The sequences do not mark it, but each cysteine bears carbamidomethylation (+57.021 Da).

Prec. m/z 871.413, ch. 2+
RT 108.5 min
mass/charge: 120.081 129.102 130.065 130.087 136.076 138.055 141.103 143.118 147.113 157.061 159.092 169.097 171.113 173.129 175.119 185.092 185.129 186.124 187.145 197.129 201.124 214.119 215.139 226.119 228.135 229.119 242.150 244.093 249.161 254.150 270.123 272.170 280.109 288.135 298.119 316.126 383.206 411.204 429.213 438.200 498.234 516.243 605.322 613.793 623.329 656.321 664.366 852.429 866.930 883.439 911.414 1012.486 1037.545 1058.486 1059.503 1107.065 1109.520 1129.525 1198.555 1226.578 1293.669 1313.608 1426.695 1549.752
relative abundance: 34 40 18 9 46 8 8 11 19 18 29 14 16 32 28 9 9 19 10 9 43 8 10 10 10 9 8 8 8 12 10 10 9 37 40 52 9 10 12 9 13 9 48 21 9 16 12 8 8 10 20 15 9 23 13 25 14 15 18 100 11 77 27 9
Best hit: TVDLDWENLGFNYR
Estimated confidence: tentative, 50%
Runners-up: TVDLDWENIGFNYR - tentative, 50%
Precursor neutral mass: 1740.811 Da
Annotation for the first candidate:
175.119: y1
656.321: y5
883.439: y7
1012.486: y8
1198.555: y9
1313.608: y10
1426.695: y11
201.124: b2
498.234: y8-NH3++
173.129: a2
120.081: immonium F
136.076: immonium Y
159.092: immonium W

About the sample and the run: Protein digestion was performed with trypsin.